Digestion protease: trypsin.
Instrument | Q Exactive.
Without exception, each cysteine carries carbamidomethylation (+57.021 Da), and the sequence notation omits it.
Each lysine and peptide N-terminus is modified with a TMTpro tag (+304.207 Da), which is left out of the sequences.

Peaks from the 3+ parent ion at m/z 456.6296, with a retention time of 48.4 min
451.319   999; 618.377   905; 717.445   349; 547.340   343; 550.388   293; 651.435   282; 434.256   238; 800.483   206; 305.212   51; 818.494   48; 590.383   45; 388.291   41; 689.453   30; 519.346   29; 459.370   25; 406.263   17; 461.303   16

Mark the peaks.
{"451.319": "y1", "550.388": "y2", "651.435": "y3", "434.256": "b1", "547.340": "b2", "618.377": "b3", "717.445": "b4", "818.494": "b5", "800.483": "b5-H2O", "406.263": "a1", "519.346": "a2", "590.383": "a3", "689.453": "a4", "305.212": "tag ion"}

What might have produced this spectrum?
EIAVTVK
Reliability: 0.99